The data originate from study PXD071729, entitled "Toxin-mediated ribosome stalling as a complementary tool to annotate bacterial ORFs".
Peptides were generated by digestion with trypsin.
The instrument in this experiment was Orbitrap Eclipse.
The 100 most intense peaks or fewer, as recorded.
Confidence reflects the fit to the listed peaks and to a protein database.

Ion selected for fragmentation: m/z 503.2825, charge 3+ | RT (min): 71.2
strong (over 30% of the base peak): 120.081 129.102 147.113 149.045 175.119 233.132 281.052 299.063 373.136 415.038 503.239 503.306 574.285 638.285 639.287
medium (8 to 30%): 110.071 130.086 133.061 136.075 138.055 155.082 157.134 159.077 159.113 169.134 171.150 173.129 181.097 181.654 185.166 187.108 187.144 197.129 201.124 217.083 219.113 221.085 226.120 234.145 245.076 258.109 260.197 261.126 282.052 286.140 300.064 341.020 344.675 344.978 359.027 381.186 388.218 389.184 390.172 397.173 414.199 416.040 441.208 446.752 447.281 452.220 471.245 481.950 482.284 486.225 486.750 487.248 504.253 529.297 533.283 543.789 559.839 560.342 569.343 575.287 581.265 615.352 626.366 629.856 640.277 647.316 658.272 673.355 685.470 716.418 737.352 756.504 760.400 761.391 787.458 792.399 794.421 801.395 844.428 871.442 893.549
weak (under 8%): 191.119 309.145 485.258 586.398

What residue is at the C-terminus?
Lysine, K.

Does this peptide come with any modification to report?
Yes, modified as follows: oxidation on M1.

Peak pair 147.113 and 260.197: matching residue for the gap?
Gap of 113.084 observed, consistent with residue mass 113.084 for leucine or isoleucine (L/I).

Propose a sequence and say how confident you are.
#1 M(ox)IEPQHAVNIVLK, probability 0.99

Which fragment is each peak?
110.071  immonium H
129.102  y1-H2O
130.086  y1-NH3
147.113  y1
197.129  b2-CH4SO
233.132  a2
260.197  y2
261.126  b2
390.172  b3
447.281  y8^2+
481.950  prec-CH4SO^3+
482.284  prec-CH4SO^3+ isotope
559.839  y10^2+
560.342  y10^2+ isotope
586.398  y5
615.352  y11-H2O^2+
685.470  y6
756.504  y7
893.549  y8
Probably mixed in: DEQIGDLVGEAM(ox)SK, charge 3, m/z 503.24; its peaks: y2 234.145, b2 245.076, b3 373.136, y4 452.220, y5 581.265, y6 638.285, b6 658.272, y7 737.352